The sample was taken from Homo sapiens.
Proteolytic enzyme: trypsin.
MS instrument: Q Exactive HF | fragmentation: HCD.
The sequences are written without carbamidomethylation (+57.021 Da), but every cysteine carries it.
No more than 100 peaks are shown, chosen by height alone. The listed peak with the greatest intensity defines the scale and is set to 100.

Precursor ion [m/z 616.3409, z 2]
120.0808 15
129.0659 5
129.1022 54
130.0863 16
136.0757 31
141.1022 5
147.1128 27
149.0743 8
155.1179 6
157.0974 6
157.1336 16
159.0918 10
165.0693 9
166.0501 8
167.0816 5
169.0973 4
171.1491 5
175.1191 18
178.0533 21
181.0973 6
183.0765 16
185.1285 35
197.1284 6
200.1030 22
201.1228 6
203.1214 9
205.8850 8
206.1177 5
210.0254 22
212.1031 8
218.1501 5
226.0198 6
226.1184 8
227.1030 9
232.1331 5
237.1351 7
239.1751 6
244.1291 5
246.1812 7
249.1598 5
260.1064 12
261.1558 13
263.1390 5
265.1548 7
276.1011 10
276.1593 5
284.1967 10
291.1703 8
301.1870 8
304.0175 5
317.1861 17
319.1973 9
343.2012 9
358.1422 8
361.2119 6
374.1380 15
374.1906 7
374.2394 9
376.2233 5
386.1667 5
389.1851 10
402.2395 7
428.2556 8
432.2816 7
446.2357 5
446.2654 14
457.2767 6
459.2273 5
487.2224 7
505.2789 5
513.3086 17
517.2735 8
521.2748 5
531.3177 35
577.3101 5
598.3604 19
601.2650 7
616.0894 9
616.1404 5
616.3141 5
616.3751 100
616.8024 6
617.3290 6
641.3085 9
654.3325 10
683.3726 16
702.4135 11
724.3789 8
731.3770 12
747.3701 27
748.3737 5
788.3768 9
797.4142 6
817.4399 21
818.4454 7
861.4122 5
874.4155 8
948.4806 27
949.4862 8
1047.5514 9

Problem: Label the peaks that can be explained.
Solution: 129.10 [y1-H2O], 130.09 [y1-NH3], 147.11 [y1], 157.13 [a2], 185.13 [b2], 201.12 [y2-NH3], 218.15 [y2], 284.20 [b3], 301.19 [y3-H2O], 319.20 [y3], 343.20 [y7-NH3²⁺], 386.17 [internal DGNV], 432.28 [y4], 702.41 [y7], 817.44 [y8], 818.45 [y8 isotope], 948.48 [y9], 949.49 [y9 isotope], 1047.55 [y10]

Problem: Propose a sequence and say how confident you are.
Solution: LAVMDGNVITAK - very high, 99%